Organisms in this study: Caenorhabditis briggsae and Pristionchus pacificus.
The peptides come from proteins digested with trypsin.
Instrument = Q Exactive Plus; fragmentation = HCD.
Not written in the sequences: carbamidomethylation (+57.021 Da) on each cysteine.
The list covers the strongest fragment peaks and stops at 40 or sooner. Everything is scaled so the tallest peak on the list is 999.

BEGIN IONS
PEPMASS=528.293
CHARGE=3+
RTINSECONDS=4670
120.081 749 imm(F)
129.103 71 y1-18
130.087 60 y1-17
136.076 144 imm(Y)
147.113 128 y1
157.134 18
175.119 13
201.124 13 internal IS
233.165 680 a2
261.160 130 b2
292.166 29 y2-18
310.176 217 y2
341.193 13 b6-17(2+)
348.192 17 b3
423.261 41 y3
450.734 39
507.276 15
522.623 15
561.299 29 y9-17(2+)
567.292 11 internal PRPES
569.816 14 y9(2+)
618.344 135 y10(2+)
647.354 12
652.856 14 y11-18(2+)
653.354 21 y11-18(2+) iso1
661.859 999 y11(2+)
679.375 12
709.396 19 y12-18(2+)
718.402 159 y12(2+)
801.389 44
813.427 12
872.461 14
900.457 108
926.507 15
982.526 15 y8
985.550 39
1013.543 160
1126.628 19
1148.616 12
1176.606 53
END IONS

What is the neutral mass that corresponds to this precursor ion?
First m/z − 1.00728, then × 3: 1581.857 Da.

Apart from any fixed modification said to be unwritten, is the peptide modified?
None to report.

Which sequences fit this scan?
FISPRPESFVIYK - very high

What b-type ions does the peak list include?
b2 and b3.

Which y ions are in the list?
y1, y2, y3, y8, y9, y10, y11 and y12.